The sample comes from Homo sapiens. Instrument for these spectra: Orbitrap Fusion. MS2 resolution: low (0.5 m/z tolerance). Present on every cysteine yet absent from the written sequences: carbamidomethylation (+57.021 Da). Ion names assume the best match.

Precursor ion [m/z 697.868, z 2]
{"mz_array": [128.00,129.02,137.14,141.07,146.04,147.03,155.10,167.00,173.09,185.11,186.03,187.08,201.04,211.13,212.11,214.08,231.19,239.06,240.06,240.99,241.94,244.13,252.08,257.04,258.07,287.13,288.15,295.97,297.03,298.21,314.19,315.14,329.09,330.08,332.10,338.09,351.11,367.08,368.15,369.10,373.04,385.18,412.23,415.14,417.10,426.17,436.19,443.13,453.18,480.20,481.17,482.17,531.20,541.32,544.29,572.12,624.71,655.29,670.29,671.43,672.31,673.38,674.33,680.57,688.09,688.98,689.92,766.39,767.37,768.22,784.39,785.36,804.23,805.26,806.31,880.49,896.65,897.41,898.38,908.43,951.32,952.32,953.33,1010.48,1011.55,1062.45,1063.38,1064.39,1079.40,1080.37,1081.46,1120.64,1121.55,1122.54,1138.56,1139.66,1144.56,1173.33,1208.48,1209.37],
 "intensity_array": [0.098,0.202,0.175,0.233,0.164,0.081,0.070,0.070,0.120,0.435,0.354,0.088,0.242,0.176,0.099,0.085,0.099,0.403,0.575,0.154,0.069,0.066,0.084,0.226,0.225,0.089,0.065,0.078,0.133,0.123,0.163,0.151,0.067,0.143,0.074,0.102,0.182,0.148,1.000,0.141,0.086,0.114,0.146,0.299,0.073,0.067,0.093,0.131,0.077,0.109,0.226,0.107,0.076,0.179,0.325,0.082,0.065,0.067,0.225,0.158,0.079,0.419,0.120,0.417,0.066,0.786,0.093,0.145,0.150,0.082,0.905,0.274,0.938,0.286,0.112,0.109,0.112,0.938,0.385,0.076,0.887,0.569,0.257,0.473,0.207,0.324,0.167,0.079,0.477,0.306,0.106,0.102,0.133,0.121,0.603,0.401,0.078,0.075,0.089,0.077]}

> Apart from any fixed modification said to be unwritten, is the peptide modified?
Yes: a heavy SILAC label on R11.

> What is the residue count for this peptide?
Peptide length = 11 residues.

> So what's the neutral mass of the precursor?
The neutral mass is 1393.721 Da, from (m/z − 1.00728) × 2.

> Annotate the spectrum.
185.11 = y1 +R(+10.01) | 298.21 = y2 +L | 412.23 = y3 +N | 541.32 = y4 +E | 670.29 = y5 +E | 784.39 = y6 +N | 897.41 = y7 +L | 1010.48 = y8 +L | 1138.56 = y9 +Q | 257.04 = b2 +QQ | 385.18 = b3 +Q | 167.00 = y1-H2O | 1121.55 = y9-NH3 | 239.06 = b2-H2O | 240.06 = b2-NH3 | 367.08 = b3-H2O | 368.15 = b3-NH3 | 480.20 = b4-H2O | 481.17 = b4-NH3 | 688.98 = parent-H2O++ | 369.10 = b3-NH3 M+1 | 785.36 = y6 M+1 | 898.38 = y7 M+1 | 1011.55 = y8 M+1 | 1139.66 = y9 M+1

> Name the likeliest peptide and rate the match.
QQQLLNEENLR(+10.01), probability 99%